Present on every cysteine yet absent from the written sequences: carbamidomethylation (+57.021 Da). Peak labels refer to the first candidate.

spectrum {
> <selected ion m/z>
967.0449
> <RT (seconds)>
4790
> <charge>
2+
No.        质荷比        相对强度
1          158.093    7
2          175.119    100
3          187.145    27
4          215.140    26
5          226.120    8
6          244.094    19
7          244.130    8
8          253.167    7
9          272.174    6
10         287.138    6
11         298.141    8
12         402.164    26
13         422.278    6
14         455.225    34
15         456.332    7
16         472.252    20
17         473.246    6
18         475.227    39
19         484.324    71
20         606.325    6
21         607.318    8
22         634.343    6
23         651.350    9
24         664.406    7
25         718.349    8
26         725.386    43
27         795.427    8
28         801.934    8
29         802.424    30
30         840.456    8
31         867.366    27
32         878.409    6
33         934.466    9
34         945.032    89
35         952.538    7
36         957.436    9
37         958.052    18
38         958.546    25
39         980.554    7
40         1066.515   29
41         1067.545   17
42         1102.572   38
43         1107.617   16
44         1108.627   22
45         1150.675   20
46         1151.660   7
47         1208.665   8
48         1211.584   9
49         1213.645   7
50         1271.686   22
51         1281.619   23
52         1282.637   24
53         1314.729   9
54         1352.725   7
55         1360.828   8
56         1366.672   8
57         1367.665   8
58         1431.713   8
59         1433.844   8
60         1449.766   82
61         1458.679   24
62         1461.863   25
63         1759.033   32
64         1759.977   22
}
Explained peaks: 158.093 is y1-NH3, 175.119 is y1, 187.145 is a2, 215.140 is b2, 287.138 is y2-NH3, 298.141 is internal PAE, 455.225 is y4-NH3, 456.332 is a4, 472.252 is y4, 484.324 is b4, 725.386 is y14++, 840.456 is y8, 958.052 is parent-H2O++, 958.546 is parent-NH3++, 980.554 is b9, 1150.675 is b11, 1352.725 is y13, 1433.844 is a14, 1449.766 is y14, 1461.863 is b14
Candidates:
#1 TLIRPPSSQLGPITPAER: highly likely
Modified residues: none
Formula: C85H145N25O26
Explained intensity: 44%
Backbone bonds with an ion: 8 of 17
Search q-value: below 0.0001
Source protein: AAA+ ATPase domain-containing protein (SPO1934, Q5LS36)
Protein's organism: Ruegeria pomeroyi

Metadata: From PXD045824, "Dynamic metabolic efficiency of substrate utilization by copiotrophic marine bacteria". Species in the dataset: Alteromonas macleodii and Ruegeria pomeroyi DSS-3. Recorded for this sample: strain: DSS-3; material: cells; medium: acetate. Cleaved with trypsin. For these measurements the instrument was Orbitrap Fusion.